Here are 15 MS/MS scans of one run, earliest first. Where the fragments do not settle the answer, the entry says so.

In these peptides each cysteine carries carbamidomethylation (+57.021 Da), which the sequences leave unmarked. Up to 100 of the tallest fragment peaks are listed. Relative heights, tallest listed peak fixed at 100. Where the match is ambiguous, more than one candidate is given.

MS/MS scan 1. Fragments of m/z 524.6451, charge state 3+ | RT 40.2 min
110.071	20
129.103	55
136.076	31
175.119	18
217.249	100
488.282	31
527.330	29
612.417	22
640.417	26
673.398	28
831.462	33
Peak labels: y1 (175.119) | y4 (488.282) | y6 (673.398) | y8 (831.462) | b5 (527.330) | b6 (640.417) | a6 (612.417)
Hits:
1) RLGLSLTGTGKELAR, 0.90

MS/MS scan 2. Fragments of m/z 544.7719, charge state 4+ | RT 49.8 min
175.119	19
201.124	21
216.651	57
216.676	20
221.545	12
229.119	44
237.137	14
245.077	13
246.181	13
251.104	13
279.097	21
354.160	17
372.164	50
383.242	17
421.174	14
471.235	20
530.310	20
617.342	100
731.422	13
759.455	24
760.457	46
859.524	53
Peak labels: y2 (246.181) | y3 (383.242) | y4 (530.310) | y5 (617.342) | b2 (279.097) | a2 (251.104) | internal SFH (372.164) | internal SFHV (471.235)
Hits:
1) YDENQEKPTLNNISFHVK, 0.90

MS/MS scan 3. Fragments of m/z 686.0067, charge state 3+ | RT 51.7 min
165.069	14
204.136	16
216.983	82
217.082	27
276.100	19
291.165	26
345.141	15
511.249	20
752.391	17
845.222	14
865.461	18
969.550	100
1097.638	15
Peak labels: y2 (204.136) | y3 (291.165) | y5 (511.249) | y7 (752.391) | y8 (865.461) | b2 (217.082)
Hits:
1) TDVGHTDISHQLLQGYSGK, 0.90

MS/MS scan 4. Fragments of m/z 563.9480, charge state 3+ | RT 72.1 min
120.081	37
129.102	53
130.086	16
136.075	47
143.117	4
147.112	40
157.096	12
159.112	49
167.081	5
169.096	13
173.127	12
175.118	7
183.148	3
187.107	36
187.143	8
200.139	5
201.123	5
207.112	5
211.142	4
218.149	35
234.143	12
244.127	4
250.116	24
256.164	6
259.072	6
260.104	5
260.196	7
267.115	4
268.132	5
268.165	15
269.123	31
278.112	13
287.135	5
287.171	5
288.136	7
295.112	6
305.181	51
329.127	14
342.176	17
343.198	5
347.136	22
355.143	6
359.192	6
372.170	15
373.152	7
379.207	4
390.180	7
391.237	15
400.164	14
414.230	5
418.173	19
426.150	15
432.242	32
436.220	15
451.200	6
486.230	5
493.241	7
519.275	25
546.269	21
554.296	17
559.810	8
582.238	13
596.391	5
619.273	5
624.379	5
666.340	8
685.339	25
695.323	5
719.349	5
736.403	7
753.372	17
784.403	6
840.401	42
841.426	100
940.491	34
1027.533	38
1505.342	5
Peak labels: y1 (147.112) | y2 (234.143) | y4 (432.242) | y5 (519.275) | y6 (666.340) | y7 (753.372) | y8 (840.401) | b2 (278.112) | y1-H2O (129.102) | y1-NH3 (130.086) | y4-H2O (414.230) | b2-H2O (260.104) | b3-H2O (347.136) | b6-NH3 (619.273) | a2 (250.116) | internal SSAL (359.192) | immonium F (120.081) | immonium Y (136.075)
Hits:
1) NYSSALTISSFSPTSK, 0.99
Likely co-fragmented peptide: VSVGVMYMIK, charge 2, m/z 563.80; its peaks: b2 (187.107) | y2 (260.196) | b4 (343.198) | y3 (391.237) | y4 (554.296) | y5 (685.339) | y6 (784.403) | y7 (841.426) | y8 (940.491)

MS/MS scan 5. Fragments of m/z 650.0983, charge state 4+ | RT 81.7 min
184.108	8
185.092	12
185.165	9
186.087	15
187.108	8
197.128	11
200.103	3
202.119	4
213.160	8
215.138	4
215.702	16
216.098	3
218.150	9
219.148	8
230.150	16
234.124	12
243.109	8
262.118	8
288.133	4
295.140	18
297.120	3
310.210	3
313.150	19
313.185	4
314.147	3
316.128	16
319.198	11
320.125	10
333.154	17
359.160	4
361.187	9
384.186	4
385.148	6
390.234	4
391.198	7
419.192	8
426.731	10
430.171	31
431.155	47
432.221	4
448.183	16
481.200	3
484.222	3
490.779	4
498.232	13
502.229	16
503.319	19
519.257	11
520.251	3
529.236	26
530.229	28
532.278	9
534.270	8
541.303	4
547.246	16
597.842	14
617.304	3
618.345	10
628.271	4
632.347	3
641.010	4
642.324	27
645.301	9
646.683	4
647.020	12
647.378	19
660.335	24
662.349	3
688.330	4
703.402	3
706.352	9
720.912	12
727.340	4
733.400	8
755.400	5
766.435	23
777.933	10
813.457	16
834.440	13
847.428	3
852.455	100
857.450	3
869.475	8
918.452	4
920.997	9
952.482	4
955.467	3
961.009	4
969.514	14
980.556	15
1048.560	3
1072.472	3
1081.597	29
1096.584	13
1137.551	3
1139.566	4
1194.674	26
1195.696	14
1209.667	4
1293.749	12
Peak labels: y2 (218.150) | y3 (319.198) | y4 (390.234) | y5 (503.319) | y6 (618.345) | y7 (755.400) | y8 (852.455) | y8++ (426.731) | y9 (980.556) | y9++ (490.779) | y10 (1081.597) | y10++ (541.303) | y11 (1194.674) | y11++ (597.842) | y12 (1293.749) | y12++ (647.378) | y13++ (720.912) | y14++ (777.933) | y15++ (813.457) | y17++ (920.997) | y18++ (969.514) | y18+++ (646.683) | b2 (186.087) | b3 (333.154) | b4 (448.183) | b5 (547.246) | b6 (660.335) | y4-NH3++ (187.108) | y8-H2O (834.440) | y18-NH3++ (961.009) | b3-NH3 (316.128) | b4-H2O (430.171) | b4-NH3 (431.155) | b5-H2O (529.236) | b5-NH3 (530.229) | b6-H2O (642.324) | a5 (519.257) | internal PS (185.092) | internal VL-CO (185.165) | internal LT-H2O (197.128) | internal QA (200.103) | internal VL (213.160) | internal LT (215.138) | internal SQ (216.098) | internal TK (230.150) | internal NF-CO (234.124) | internal NF (262.118) | internal PSQ-H2O (295.140) | internal VLP (310.210) | internal PSQ (313.150) | internal QAN (314.147) | internal GFD (320.125) | internal NFV (361.187) | internal PSQA (384.186) | internal GFDV (419.192) | internal ANFV (432.221) | internal PSQAN (498.232) | internal PSQANF (645.301)
Hits:
1) QGFDVLPSQANFVLTKPHDLATAK, 0.99

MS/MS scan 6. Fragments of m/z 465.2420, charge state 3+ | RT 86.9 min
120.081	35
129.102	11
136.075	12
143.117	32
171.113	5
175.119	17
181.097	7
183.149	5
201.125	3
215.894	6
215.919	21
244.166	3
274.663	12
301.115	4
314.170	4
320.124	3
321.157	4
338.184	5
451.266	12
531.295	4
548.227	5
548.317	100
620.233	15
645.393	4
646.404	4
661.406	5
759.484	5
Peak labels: y1 (175.119) | y2 (338.184) | y3 (451.266) | y4 (548.317) | y4++ (274.663) | y5 (661.406) | b3 (320.124) | b7 (620.233) | y2-NH3 (321.157) | y4-NH3 (531.295) | internal DGGA (301.115) | immonium F (120.081) | immonium Y (136.075)
Hits:
1) FGDGGADILPLYR, 0.99

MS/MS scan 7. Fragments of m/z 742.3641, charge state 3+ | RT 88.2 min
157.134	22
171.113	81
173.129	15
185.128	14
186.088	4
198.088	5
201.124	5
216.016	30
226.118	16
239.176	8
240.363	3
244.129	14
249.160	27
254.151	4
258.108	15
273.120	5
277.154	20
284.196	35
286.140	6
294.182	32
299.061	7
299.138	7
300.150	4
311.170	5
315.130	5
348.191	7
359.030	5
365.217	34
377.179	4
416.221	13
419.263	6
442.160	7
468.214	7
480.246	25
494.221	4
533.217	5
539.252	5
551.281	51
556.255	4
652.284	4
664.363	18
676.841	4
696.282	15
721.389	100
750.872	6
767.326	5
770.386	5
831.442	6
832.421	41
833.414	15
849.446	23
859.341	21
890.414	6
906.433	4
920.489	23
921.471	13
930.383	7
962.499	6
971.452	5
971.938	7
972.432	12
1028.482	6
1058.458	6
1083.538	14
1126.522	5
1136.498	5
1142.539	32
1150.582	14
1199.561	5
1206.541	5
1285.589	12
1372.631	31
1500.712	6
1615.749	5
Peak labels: y2 (294.182) | y3 (365.217) | y4 (480.246) | y5 (551.281) | y6 (664.363) | y7 (721.389) | y8 (849.446) | y9 (920.489) | y10 (1083.538) | y12 (1285.589) | y13 (1372.631) | y14 (1500.712) | y14++ (750.872) | y15 (1615.749) | y17++ (971.452) | b2 (171.113) | b3 (284.196) | b10 (1142.539) | y2-NH3 (277.154) | y3-NH3 (348.191) | y8-H2O (831.442) | y8-NH3 (832.421) | y8-H2O++ (416.221) | internal AL-CO (157.134) | internal AL (185.128) | internal QG (186.088) | internal DK (244.129) | internal ADA (258.108) | internal YYD (442.160) | internal YDKS (494.221)
Hits:
1) VALYYDKSSDYAQGIADAFK, 0.99

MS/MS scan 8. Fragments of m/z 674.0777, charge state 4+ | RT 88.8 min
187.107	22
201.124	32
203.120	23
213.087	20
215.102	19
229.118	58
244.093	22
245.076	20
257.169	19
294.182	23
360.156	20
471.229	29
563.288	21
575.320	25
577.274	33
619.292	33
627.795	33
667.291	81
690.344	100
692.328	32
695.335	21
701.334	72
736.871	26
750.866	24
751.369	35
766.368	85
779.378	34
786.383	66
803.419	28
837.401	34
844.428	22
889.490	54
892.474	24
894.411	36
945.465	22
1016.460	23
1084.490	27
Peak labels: y2 (294.182) | y5 (667.291) | y6 (766.368) | y7 (894.411) | b7 (844.428) | b10++ (577.274) | b11++ (627.795) | b12++ (701.334) | b13++ (750.866) | b14++ (786.383) | b8-H2O++ (471.229) | b11-NH3++ (619.292) | b12-H2O++ (692.328) | internal LD-CO (201.124) | internal LD (229.118) | internal DQ (244.093) | internal ED (245.076) | b13++ M+1 (751.369)
Hits:
1) VREMTLNDGHTFVALDQVEDEFK, 0.90

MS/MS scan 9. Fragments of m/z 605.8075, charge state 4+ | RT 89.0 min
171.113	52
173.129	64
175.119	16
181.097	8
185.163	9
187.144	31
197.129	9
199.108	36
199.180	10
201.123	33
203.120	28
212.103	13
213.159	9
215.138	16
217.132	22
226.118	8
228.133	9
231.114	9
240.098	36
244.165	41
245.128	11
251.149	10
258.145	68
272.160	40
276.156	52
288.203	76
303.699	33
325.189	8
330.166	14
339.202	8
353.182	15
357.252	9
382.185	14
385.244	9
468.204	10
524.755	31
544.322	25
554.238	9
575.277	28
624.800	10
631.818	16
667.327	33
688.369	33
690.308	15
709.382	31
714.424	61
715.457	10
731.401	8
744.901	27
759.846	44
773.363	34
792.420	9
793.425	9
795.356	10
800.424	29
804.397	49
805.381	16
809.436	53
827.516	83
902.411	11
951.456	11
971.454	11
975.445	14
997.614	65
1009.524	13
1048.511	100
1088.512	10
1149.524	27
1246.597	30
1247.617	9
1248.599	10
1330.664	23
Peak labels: y2 (276.156) | y4 (554.238) | y5 (667.327) | y6 (804.397) | y7 (951.456) | y8 (1048.511) | y8++ (524.755) | y9++ (575.277) | y10 (1246.597) | y2-H2O (258.145) | b2-H2O (240.098) | b3-H2O (353.182) | b4-H2O (468.204) | b6-H2O (709.382) | b9-H2O (1009.524) | internal PFH (382.185) | internal PFHLYD (773.363)
Hits:
1) EQLDKITAQFPTPFHLYDEK, 0.90

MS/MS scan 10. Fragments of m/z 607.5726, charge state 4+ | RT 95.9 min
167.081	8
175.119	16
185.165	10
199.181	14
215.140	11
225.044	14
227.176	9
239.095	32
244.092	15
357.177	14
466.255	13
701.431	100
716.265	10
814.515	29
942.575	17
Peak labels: y1 (175.119) | y6 (701.431) | y7 (814.515) | y8 (942.575) | b2 (244.092) | b3 (357.177) | internal LT (215.140)
Hits:
1) NEIVSALTGEENDLQLPTLSKR, 0.45
2) NELVSALTGEENDLQLPTLSKR, 0.45
I/L variants: identical fragment masses.

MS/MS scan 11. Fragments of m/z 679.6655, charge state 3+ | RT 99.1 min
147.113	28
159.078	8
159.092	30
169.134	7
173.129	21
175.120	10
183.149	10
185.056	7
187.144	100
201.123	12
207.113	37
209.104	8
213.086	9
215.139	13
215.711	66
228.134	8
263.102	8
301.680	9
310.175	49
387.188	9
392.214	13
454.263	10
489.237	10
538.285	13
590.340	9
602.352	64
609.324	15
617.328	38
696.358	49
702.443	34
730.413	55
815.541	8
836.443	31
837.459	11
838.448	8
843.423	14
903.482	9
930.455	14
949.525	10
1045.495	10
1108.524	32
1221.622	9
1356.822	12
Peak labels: y1 (147.113) | y2 (310.175) | y4 (538.285) | y5 (609.324) | y6 (696.358) | y7 (843.423) | y8 (930.455) | y9 (1045.495) | b4 (454.263) | b5 (617.328) | b6 (730.413) | internal SALD (387.188) | internal PDIY (489.237)
Hits:
1) KPDIYIFDDSFSALDYK, 0.99

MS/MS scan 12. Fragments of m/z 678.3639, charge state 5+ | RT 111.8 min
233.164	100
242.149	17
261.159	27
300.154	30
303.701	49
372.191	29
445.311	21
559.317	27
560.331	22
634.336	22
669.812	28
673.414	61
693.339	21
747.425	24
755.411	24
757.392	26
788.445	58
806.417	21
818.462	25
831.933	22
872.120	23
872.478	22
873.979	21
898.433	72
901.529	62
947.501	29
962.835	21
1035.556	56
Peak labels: y4 (445.311) | y5 (560.331) | y6 (673.414) | y7 (788.445) | y8 (901.529) | y26+++ (962.835) | b2 (242.149) | b3-NH3 (372.191) | b7-H2O (757.392)
Hits:
1) QIFLASDPDREGEAISWHLAHILDLDLKGK, 0.60

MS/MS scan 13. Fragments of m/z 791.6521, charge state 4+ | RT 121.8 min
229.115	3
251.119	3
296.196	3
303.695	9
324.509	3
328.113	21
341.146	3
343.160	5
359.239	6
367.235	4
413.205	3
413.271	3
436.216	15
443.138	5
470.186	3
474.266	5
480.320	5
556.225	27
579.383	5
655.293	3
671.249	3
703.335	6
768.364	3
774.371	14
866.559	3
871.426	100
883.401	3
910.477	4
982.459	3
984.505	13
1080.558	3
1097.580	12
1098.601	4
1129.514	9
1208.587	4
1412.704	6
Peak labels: y3 (359.239) | y4 (474.266) | y6 (703.335) | y7 (774.371) | y8 (871.426) | y8++ (436.216) | y9 (984.505) | y10 (1097.580) | b5 (480.320) | b6 (579.383) | b14 (1412.704) | y6-H2O++ (343.160) | y10-NH3 (1080.558) | internal DI (229.115) | internal PVV (296.196) | internal DPD (328.113) | internal GIPV (367.235) | internal DPDD (443.138) | internal PDDID (556.225) | internal PDDIDV (655.293)
Hits:
1) LGIPVVAM[Oxidation]VDTNADPDDIDVIIPANDDAIR, 0.90

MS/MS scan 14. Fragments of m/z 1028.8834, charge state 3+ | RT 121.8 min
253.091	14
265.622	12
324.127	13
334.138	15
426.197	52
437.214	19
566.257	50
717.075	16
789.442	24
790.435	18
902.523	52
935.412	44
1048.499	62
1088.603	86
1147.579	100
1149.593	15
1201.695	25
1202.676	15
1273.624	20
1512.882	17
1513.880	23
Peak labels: y8 (789.442) | y9 (902.523) | y10 (1088.603) | y11 (1201.695) | y14 (1512.882) | b2 (253.091) | b3 (324.127) | b4 (437.214) | b5 (566.257) | b9 (935.412) | b10 (1048.499) | b11 (1147.579) | y23-H2O++ (1202.676) | internal PVND (426.197) | y14 M+1 (1513.880)
Hits:
1) DHAIEPSANLVPVNDPTLLWINSGVATLK, 0.90

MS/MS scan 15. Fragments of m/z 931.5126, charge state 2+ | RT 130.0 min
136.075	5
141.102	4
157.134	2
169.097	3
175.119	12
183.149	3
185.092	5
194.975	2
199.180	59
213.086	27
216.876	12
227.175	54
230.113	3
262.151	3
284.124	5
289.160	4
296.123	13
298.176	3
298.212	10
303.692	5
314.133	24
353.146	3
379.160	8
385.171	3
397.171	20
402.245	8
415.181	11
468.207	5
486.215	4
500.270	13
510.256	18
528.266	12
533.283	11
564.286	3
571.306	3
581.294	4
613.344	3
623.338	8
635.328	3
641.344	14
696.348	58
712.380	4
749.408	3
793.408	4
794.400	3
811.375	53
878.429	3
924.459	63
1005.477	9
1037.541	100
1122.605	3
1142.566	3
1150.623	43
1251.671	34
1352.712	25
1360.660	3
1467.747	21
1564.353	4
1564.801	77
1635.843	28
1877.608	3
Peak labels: y1 (175.119) | y2 (289.160) | y3 (402.245) | y4 (533.283) | y5 (696.348) | y6 (811.375) | y7 (924.459) | y8 (1037.541) | y9 (1150.623) | y10 (1251.671) | y11 (1352.712) | y12 (1467.747) | y13 (1564.801) | y14 (1635.843) | b2 (227.175) | b3 (298.212) | b7 (712.380) | a2 (199.180) | internal AP-CO (141.102) | internal AP (169.097) | internal PD-CO (185.092) | internal PD (213.086) | internal APD (284.124) | internal PDT-H2O (296.123) | internal PDT (314.133) | internal APDT (385.171) | internal PDTT (415.181) | internal PDTTI (528.266) | internal PDTTIL (641.344) | immonium Y (136.075)
Hits:
1) IIAPDTTILIDYMLNR, 0.99

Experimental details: The sample analysed here came from Streptococcus mutans serotype C. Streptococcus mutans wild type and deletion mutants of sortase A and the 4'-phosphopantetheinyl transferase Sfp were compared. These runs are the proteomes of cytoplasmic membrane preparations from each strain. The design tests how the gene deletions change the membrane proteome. Recorded for this sample: material: cytoplasmic membrane; medium: Terleckyj defined medium; genotype: srtA deletion. Proteolytic enzyme: trypsin. What were the spectra measured on? Q Exactive HF.